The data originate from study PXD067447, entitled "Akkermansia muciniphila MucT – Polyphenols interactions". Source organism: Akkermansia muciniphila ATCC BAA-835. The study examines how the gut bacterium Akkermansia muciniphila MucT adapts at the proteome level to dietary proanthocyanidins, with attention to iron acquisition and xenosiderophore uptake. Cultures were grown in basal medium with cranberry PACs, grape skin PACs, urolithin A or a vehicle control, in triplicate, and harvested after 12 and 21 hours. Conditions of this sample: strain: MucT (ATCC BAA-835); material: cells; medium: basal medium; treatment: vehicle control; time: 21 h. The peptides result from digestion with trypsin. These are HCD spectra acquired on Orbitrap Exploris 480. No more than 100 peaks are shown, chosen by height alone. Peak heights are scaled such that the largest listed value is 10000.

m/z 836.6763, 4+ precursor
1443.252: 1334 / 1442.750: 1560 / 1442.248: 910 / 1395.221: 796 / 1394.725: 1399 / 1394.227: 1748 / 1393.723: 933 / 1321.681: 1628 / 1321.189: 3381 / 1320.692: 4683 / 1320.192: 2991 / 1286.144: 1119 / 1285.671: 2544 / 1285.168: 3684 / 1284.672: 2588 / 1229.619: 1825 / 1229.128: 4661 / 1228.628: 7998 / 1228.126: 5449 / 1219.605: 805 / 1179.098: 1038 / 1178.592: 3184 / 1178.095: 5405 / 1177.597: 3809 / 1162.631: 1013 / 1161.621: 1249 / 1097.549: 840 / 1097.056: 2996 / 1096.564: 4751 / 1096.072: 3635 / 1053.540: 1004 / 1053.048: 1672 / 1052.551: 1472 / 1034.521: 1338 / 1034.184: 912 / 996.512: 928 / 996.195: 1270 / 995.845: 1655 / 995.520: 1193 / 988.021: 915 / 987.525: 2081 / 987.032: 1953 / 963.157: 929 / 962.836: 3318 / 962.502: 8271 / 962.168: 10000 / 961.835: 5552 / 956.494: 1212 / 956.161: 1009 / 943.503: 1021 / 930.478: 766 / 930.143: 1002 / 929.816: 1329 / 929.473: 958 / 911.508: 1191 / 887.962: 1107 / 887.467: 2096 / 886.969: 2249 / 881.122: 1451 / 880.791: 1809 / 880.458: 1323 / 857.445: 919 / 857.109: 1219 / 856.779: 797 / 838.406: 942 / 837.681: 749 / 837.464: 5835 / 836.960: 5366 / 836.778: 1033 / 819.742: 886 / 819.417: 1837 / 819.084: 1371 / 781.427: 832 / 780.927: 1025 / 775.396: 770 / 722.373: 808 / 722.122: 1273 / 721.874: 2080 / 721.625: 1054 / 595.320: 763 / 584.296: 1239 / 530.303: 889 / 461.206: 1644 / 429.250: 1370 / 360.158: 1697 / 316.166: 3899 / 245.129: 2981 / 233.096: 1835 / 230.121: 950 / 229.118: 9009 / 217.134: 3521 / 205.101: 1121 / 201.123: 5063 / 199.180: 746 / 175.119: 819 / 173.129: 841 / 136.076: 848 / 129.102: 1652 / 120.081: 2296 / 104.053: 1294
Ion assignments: 175.119 [y1], 595.320 [y5], 838.406 [y7], 1161.621 [y10], 780.927 [y13++], 886.969 [y15++], 943.503 [y16++], 987.032 [y17++], 1052.551 [y18++], 1096.072 [y19++], 1177.597 [y20++], 1228.126 [y21++], 819.084 [y21+++], 1284.672 [y22++], 856.779 [y22+++], 1320.192 [y23++], 880.458 [y23+++], 1393.723 [y24++], 929.473 [y24+++], 1442.248 [y25++], 961.835 [y25+++], 995.520 [y26+++], 229.118 [b2], 360.158 [b3], 461.206 [b4], 1219.605 [y21-NH3++], 201.123 [a2], 205.101 [int MT-CO], 217.134 [int PF-CO], 233.096 [int MT], 245.129 [int PF], 316.166 [int PFA], 429.250 [int PFAL], 104.053 [immonium M], 120.081 [immonium F], 136.076 [immonium Y], 230.121 [b2 13C], 781.427 [y13++ 13C], 819.417 [y21+++ 13C], 857.109 [y22+++ 13C], 857.445 [y22+++ 13C2], 880.791 [y23+++ 13C], 881.122 [y23+++ 13C2], 887.467 [y15++ 13C], 887.962 [y15++ 13C2], 929.816 [y24+++ 13C], 930.143 [y24+++ 13C2], 930.478 [y24+++ 13C3], 962.168 [y25+++ 13C], 962.502 [y25+++ 13C2], 962.836 [y25+++ 13C3], 987.525 [y17++ 13C], 988.021 [y17++ 13C2], 1053.048 [y18++ 13C], 1096.564 [y19++ 13C], 1097.056 [y19++ 13C2], 1097.549 [y19++ 13C3], 1162.631 [y10 13C], 1178.095 [y20++ 13C], 1178.592 [y20++ 13C2], 1179.098 [y20++ 13C3], 1228.628 [y21++ 13C], 1229.128 [y21++ 13C2], 1229.619 [y21++ 13C3], 1285.168 [y22++ 13C], 1285.671 [y22++ 13C2], 1320.692 [y23++ 13C], 1321.189 [y23++ 13C2], 1321.681 [y23++ 13C3], 1394.227 [y24++ 13C], 1394.725 [y24++ 13C2], 1395.221 [y24++ 13C3], 1442.750 [y25++ 13C], 1443.252 [y25++ 13C2]
Shortlist:
#1 VEMTPFALTYSMSLPDRDKPLLNELSGYR (confidence 0.99)
Modified residues: none
Chemical formula: C149H235N37O46S2
Precursor error: +4.0 ppm
Intensity explained: 83%
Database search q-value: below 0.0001